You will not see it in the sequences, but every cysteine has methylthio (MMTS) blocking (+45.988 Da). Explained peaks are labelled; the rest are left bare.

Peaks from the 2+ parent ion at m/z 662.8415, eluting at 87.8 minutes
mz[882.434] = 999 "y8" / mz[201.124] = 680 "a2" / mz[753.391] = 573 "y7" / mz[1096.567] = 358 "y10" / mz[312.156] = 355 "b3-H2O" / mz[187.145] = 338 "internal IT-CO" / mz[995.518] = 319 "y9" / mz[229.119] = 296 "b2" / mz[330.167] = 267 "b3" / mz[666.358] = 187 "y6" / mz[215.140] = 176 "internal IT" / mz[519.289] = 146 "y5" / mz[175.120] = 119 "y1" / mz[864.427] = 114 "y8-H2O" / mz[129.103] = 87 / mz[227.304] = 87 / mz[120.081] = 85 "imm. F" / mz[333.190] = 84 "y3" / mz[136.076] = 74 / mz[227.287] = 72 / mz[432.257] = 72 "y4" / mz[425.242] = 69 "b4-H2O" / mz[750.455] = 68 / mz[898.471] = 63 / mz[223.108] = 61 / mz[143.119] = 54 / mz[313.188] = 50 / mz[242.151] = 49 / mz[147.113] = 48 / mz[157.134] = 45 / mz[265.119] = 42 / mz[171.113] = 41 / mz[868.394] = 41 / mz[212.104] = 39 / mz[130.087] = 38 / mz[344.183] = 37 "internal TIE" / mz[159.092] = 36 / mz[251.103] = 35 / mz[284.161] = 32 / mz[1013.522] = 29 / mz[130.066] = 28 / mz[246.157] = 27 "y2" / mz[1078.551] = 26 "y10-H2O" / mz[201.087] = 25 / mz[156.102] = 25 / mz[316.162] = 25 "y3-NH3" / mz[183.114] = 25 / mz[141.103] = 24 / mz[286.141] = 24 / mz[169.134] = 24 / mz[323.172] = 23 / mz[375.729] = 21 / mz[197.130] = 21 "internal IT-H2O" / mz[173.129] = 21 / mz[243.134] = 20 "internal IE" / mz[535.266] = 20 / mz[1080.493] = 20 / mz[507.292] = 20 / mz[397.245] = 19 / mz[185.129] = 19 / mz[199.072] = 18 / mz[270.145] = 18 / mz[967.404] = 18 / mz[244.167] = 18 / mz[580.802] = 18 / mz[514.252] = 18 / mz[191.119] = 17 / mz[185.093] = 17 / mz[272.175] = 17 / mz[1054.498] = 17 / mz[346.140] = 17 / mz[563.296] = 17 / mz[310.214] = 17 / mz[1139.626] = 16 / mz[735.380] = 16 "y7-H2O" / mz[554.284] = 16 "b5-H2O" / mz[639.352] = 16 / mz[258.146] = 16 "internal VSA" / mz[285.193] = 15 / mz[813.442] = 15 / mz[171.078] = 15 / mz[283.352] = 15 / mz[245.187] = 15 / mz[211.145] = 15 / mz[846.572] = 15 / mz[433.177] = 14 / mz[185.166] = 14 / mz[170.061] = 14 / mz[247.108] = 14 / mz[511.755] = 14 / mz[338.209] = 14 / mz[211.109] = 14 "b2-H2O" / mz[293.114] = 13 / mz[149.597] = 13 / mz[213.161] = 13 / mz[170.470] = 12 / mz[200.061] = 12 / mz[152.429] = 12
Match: DITIESFSVSAR
ID confidence: 99%
Mods: none
Molecular formula: C57H93N15O21
Calculated mass: 1323.6670 Da
Cleavages seen: 10 of 11
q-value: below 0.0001
Source protein: ABC transporter F family member 4 (ABCF4, Q9M1H3)
Position in protein: 162-173
Residues whose order the peaks leave open: D1-I2

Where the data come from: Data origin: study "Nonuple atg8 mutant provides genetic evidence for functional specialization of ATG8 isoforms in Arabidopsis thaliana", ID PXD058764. Source species: Arabidopsis thaliana. Sample details: strain: Col-0; material: seedlings, 7-day-old; extract: streptavidin pull-down of biotinylated proteins, on-bead trypsin digest. Protein digestion was performed with trypsin. Acquisition details: instrument Orbitrap Exploris 480, fragmentation HCD.